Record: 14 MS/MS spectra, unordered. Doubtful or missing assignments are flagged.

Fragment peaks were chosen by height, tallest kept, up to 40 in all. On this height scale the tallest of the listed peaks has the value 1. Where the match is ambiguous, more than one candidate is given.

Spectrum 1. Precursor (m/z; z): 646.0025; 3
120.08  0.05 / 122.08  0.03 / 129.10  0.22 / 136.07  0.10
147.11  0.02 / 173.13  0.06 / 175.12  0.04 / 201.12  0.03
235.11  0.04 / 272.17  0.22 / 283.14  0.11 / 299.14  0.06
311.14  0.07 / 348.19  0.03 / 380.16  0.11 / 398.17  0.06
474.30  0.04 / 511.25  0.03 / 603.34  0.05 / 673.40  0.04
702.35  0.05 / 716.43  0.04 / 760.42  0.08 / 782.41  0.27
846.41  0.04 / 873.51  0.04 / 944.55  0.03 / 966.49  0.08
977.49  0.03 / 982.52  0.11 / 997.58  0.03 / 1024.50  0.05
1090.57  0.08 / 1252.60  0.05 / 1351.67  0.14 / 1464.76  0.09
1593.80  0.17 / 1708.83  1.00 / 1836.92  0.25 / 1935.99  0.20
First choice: VKDEIVLDGNDIELVSR with a sodium ion in place of a proton (+21.982 Da); the site is not settled 0.90
Ion assignments: y1 = 175.12 | y4 = 474.30 | y5 = 603.34 | y6 = 716.43 | y11 = 1252.60 | y12 = 1351.67 | y13 = 1464.76 | y14 = 1593.80 | y15 = 1708.83 | y16 = 1836.92 | y15-NH3^2 = 846.41 | parent = 1935.99

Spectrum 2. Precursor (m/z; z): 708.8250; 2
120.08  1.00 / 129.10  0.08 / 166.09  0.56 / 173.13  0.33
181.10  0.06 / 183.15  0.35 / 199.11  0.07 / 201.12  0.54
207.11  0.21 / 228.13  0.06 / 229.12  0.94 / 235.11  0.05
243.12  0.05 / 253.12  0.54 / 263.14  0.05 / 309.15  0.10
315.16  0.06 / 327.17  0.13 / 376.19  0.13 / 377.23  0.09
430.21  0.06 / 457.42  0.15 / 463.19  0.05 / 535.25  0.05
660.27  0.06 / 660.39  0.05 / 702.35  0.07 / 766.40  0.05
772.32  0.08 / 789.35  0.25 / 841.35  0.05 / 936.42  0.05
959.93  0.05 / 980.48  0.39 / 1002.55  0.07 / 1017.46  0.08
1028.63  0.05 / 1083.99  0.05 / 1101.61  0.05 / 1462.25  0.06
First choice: VEFPTQSNNFSF 0.99
Precursor mass error: -0.2 ppm
Share of listed intensity explained: 60%
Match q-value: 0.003
Specificity: one end was not made by the enzyme
Ion assignments: y1 = 166.09 | y2 = 253.12 | b2 = 229.12 | b3 = 376.19 | b6 = 702.35 | b9 = 1017.46 | y2-H2O = 235.11 | a2 = 201.12 | PT-H2O internal = 181.10 | PT internal = 199.11 | PTQ-H2O internal = 309.15 | PTQ internal = 327.17 | SNNF internal = 463.19 | immonium F = 120.08

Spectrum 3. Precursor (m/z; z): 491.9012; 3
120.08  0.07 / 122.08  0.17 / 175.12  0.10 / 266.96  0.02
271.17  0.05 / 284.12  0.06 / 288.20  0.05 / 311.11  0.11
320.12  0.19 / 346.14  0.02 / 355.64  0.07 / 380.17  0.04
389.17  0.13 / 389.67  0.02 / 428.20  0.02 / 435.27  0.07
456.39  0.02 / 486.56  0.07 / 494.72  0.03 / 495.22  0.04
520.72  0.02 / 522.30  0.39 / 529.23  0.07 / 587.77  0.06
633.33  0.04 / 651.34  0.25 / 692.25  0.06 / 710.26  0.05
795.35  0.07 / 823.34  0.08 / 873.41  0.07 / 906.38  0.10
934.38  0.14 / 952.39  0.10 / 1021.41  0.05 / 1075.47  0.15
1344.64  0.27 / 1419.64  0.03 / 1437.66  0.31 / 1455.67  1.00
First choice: EGLVSDAIESFIR plus a calcium ion in place of two protons (+37.947 Da), site not determined 0.90
Ion assignments: y1 = 175.12 | y2 = 288.20 | y3 = 435.27 | y4 = 522.30 | y5 = 651.34 | y8^2 = 494.72 | y9 = 1075.47 | y10^2 = 587.77 | y12 = 1344.64 | b7 = 710.26 | b8 = 823.34 | b9 = 952.39 | y2-NH3 = 271.17 | y5-H2O = 633.33 | y9-H2O^2 = 529.23 | b7-H2O = 692.25 | b9-H2O = 934.38 | b10-H2O = 1021.41 | a8 = 795.35 | immonium F = 120.08 | y8^2 isotope = 495.22

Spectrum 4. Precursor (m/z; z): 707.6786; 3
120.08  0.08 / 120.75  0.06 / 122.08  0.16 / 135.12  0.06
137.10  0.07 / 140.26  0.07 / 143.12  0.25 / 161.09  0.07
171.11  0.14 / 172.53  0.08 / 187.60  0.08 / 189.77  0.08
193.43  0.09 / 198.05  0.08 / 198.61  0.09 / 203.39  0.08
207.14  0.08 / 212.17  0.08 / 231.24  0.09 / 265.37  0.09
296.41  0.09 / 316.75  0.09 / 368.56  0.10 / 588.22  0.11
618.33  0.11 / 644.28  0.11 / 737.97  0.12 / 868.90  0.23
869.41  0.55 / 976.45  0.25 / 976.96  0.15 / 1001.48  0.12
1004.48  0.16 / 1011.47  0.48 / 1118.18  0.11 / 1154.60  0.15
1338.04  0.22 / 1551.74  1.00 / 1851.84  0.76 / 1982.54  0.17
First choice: no confident match

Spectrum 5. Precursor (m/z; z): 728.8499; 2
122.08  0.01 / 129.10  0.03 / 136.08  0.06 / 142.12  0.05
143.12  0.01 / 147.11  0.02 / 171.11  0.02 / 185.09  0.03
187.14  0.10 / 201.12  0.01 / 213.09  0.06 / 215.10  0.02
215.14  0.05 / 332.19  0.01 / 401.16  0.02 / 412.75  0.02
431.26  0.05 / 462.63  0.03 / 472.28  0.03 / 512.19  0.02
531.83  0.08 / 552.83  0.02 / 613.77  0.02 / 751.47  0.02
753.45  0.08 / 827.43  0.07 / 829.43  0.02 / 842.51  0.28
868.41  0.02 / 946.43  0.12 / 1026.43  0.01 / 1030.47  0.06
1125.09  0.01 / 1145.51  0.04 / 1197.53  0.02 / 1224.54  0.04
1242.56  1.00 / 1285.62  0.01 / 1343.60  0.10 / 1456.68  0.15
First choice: LTPDYDALDVANK + a sodium ion in place of a proton (+21.982 Da) (site open) 0.90
Ion assignments: y1 = 147.11 | y3 = 332.19 | y4 = 431.26 | y9 = 1030.47 | y10 = 1145.51 | y11 = 1242.56 | y12 = 1343.60 | b2 = 215.14 | b9 = 1026.43 | y1-H2O = 129.10 | y11-H2O = 1224.54 | a2 = 187.14 | parent = 1456.68 | VA-CO internal = 143.12 | VA internal = 171.11 | PD-CO internal = 185.09 | PD internal = 213.09 | DV internal = 215.10 | immonium Y = 136.08

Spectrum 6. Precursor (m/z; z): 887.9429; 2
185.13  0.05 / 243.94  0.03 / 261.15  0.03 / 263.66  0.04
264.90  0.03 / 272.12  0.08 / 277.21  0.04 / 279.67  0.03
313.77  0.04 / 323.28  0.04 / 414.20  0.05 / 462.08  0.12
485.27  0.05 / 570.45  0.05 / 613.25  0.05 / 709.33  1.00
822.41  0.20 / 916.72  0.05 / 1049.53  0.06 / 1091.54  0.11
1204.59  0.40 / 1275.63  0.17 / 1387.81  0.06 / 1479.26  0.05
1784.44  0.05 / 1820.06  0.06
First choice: IADNPTNVQLPGMYNK 0.90
Precursor mass error: -0.4 ppm
Share of listed intensity explained: 47%
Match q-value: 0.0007
Specificity: one end was not made by the enzyme
Ion assignments: y2 = 261.15 | y6 = 709.33 | y7 = 822.41 | y9 = 1049.53 | b2 = 185.13 | b4 = 414.20

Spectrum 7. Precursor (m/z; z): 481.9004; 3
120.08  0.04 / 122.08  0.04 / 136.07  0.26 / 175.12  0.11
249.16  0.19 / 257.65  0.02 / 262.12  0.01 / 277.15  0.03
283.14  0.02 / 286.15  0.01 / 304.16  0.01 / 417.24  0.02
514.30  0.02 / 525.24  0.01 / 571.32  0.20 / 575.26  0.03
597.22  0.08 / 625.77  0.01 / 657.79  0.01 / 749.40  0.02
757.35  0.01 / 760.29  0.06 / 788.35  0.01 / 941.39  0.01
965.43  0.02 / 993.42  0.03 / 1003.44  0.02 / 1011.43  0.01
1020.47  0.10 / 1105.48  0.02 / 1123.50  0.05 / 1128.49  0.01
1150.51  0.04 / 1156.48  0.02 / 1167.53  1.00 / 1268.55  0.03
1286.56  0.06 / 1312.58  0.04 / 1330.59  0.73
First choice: LYFNTPDGPLER and a sodium ion in place of a proton (+21.982 Da), position not fixed by the fragments 0.90
Ion assignments: y1 = 175.12 | y2 = 304.16 | y3 = 417.24 | y4 = 514.30 | y4^2 = 257.65 | y5 = 571.32 | y9 = 1020.47 | y10 = 1167.53 | y11 = 1330.59 | b2 = 277.15 | y2-H2O = 286.15 | y7-NH3 = 788.35 | y9-NH3 = 1003.44 | y10-NH3 = 1150.51 | y10-H2O^2 = 575.26 | y11-H2O = 1312.58 | b10-NH3 = 1123.50 | a2 = 249.16 | FN internal = 262.12 | immonium F = 120.08 | immonium Y = 136.07

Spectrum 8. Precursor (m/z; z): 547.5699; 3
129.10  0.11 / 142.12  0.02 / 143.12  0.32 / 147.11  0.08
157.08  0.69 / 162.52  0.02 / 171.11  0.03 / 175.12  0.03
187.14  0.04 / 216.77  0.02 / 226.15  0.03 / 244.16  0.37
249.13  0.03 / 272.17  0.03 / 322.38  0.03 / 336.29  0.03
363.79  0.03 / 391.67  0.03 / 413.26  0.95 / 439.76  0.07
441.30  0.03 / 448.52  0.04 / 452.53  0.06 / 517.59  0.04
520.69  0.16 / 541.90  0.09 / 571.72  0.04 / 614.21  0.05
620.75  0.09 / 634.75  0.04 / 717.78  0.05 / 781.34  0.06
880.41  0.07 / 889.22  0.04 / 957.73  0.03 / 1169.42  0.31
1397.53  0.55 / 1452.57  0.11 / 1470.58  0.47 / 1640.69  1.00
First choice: GIDTSVQGEDEVEPK and a calcium ion in place of two protons (+37.947 Da), position not fixed by the fragments 0.30
Ion assignments: y1 = 147.11 | y2 = 244.16 | y13 = 1470.58 | b2 = 171.11 | b11 = 1169.42 | b13 = 1397.53 | y1-H2O = 129.10 | y2-H2O = 226.15 | y13-H2O = 1452.57 | a2 = 143.12 | parent = 1640.69

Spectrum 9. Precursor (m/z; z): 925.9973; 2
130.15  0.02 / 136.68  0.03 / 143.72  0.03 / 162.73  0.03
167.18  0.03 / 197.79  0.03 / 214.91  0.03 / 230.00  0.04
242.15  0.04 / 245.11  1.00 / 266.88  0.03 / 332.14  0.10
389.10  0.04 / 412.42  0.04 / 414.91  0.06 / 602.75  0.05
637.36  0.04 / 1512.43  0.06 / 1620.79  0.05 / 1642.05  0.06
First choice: ALGLPNAIDGTLVGNLSPE 0.60
Ion assignments: y2 = 245.11 | y3 = 332.14 | b3 = 242.15 | b7 = 637.36

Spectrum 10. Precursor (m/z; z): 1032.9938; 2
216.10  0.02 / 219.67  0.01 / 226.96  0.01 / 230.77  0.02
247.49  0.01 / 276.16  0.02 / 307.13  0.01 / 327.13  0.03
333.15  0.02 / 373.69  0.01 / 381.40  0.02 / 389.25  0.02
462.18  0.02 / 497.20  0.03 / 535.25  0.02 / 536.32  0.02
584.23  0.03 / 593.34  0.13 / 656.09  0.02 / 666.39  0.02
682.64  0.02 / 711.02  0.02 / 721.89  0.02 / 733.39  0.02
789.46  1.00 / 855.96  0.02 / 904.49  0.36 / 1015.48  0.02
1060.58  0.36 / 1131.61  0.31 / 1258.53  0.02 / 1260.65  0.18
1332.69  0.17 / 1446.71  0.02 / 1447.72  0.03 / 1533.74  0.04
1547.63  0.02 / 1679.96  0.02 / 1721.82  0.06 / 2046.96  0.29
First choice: QSQSTSDAEAGVDPVGFLTR 0.99
Precursor mass error: -1.4 ppm
Share of listed intensity explained: 75%
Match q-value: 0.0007
Specificity: one end was not made by the enzyme
Ion assignments: y2 = 276.16 | y3 = 389.25 | y4 = 536.32 | y5 = 593.34 | y7 = 789.46 | y8 = 904.49 | y10 = 1060.58 | y11 = 1131.61 | y12 = 1260.65 | y14 = 1446.71 | y15 = 1533.74 | y17 = 1721.82 | b2 = 216.10 | b3-NH3 = 327.13 | y14 isotope = 1447.72

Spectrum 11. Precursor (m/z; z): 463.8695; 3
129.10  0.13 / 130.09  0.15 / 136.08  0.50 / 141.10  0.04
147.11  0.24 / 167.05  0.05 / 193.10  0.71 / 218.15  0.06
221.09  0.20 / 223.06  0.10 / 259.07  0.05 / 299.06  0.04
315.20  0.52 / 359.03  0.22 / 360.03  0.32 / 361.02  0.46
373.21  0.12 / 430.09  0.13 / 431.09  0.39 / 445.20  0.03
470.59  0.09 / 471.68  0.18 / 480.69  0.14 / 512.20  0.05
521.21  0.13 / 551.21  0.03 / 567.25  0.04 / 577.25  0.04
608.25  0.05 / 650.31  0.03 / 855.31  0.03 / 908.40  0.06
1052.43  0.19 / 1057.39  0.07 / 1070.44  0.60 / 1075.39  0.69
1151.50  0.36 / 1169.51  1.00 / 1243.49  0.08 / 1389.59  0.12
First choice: GYVASNSKDDPAK with a calcium ion in place of two protons (+37.947 Da) (unlocalised) 0.90
Ion assignments: y1 = 147.11 | y2 = 218.15 | y3 = 315.20 | y10 = 1070.44 | y11 = 1169.51 | b2 = 221.09 | b9^2 = 480.69 | b10 = 1075.39 | b12 = 1243.49 | y1-H2O = 129.10 | y1-NH3 = 130.09 | y10-H2O = 1052.43 | y11-H2O = 1151.50 | b9-H2O^2 = 471.68 | b10-H2O = 1057.39 | a2 = 193.10 | parent = 1389.59 | immonium Y = 136.08

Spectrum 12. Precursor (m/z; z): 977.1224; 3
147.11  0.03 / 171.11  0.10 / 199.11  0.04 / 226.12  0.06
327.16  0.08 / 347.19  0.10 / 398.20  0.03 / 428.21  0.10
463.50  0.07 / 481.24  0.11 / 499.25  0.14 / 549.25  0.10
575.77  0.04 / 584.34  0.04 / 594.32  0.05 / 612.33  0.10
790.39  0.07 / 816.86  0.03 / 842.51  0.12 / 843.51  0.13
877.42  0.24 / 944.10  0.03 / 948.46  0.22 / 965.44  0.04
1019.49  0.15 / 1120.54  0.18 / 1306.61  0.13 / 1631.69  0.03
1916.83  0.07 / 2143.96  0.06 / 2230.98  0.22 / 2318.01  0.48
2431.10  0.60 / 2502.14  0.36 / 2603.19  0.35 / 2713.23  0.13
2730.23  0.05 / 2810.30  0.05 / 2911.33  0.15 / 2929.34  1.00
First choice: TPQTALSSQVDAVSSEADTAASLQSDAEK + a sodium ion in place of a proton (+21.982 Da) (site open) 0.90
Ion assignments: y1 = 147.11 | y3 = 347.19 | y5 = 549.25 | y7 = 790.39 | y8 = 877.42 | y9 = 948.46 | y10 = 1019.49 | y11 = 1120.54 | y13 = 1306.61 | y19 = 1916.83 | y21 = 2143.96 | y22 = 2230.98 | y23 = 2318.01 | y24 = 2431.10 | y25 = 2502.14 | y26 = 2603.19 | b2 = 199.11 | b3 = 327.16 | b4 = 428.21 | b5 = 499.25 | b6 = 612.33 | y27-H2O = 2713.23 | y28-H2O = 2810.30 | b5-H2O = 481.24 | b6-H2O = 594.32 | a2 = 171.11 | a6 = 584.34 | parent = 2929.34 | PQ internal = 226.12 | PQTA internal = 398.20

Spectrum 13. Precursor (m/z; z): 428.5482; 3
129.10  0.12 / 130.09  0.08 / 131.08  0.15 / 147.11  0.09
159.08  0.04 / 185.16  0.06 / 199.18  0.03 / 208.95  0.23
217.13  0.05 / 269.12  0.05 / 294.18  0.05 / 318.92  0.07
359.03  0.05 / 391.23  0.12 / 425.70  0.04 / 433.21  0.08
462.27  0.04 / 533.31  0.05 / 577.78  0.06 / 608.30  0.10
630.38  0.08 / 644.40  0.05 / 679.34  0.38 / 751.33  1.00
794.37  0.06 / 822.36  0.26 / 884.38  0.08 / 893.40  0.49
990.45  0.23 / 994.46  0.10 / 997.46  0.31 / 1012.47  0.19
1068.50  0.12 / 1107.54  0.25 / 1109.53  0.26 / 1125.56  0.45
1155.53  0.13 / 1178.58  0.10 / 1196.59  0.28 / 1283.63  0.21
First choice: SAIVQVDAAPFK plus a calcium ion in place of two protons (+37.947 Da), site not determined 0.90
Ion assignments: y1 = 147.11 | y2 = 294.18 | y3 = 391.23 | y4 = 462.27 | y5 = 533.31 | y9 = 1012.47 | y10 = 1125.56 | y11 = 1196.59 | b2 = 159.08 | b7 = 751.33 | b8 = 822.36 | b9 = 893.40 | b10 = 990.45 | y1-H2O = 129.10 | y1-NH3 = 130.09 | y9-H2O = 994.46 | y10-H2O = 1107.54 | y11-H2O = 1178.58 | a2 = 131.08 | a8 = 794.37 | parent = 1283.63

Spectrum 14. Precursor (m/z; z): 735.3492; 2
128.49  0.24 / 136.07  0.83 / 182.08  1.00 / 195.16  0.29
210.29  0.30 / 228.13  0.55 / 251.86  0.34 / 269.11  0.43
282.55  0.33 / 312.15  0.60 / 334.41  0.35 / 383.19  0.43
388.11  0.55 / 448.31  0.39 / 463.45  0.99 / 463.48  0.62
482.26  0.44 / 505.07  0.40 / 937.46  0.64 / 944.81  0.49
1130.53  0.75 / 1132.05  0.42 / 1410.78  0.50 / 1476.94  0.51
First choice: APVDVAAAAGNYTSY 0.90
Precursor mass error: +0.3 ppm
Share of listed intensity explained: 35%
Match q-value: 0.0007
Specificity: one end was not made by the enzyme
Ion assignments: y1 = 182.08 | y2 = 269.11 | b4 = 383.19 | b5 = 482.26 | b11 = 937.46 | PVD internal = 312.15 | immonium Y = 136.07

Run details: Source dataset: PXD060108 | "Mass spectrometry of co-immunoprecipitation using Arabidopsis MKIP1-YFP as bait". The sample was sourced from Arabidopsis thaliana. Protein cleavage by trypsin. Spectra were acquired on Q Exactive. The peak lists were processed by MaxQuant, which moves fragments of known charge to their 1+ m/z.